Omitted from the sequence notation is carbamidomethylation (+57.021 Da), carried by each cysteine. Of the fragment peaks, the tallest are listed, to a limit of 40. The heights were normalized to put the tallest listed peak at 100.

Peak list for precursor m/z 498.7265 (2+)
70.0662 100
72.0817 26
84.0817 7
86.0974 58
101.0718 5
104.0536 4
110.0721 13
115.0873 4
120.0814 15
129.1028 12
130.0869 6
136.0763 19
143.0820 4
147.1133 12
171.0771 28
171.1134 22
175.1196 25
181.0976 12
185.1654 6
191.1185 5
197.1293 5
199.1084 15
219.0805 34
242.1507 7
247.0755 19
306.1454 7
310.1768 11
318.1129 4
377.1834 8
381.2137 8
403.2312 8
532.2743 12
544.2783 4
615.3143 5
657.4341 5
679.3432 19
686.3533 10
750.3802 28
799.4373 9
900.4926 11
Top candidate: DMAFELDR
Confidence: confident
Other contenders: -
Monoisotopic mass: 995.4382 Da; Precursor error: +0.2 ppm; Bond coverage: 5 of 7; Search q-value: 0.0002; Species: Streptomyces rimosus; Precursor neutral mass: 995.438 Da; Order not shown by the fragments: D1-M2, L6-D7
Peak identities:
70.0662 100 unknown
72.0817 26 unknown
84.0817 7 unknown
86.0974 58 imm. L/I
101.0718 5 unknown
104.0536 4 imm. M
110.0721 13 unknown
115.0873 4 unknown
120.0814 15 imm. F
129.1028 12 unknown
130.0869 6 unknown
136.0763 19 unknown
143.0820 4 unknown
147.1133 12 unknown
171.0771 28 unknown
171.1134 22 unknown
175.1196 25 y1
181.0976 12 unknown
185.1654 6 unknown
191.1185 5 unknown
197.1293 5 unknown
199.1084 15 unknown
219.0805 34 a2
242.1507 7 unknown
247.0755 19 b2
306.1454 7 unknown
310.1768 11 unknown
318.1129 4 b3
377.1834 8 unknown
381.2137 8 unknown
403.2312 8 y3
532.2743 12 y4
544.2783 4 unknown
615.3143 5 unknown
657.4341 5 unknown
679.3432 19 y5
686.3533 10 unknown
750.3802 28 y6
799.4373 9 unknown
900.4926 11 unknown

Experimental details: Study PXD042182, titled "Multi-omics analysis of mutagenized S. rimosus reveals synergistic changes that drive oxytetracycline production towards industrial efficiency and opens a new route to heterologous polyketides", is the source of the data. The material is from Streptomyces rimosus subsp. rimosus. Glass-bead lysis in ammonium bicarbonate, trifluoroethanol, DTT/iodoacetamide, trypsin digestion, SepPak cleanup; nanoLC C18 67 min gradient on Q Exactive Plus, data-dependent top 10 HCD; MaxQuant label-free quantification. Recorded for this sample: material: cells. Protein cleavage by trypsin. Charge deconvolution was applied to those fragments whose charge was readable.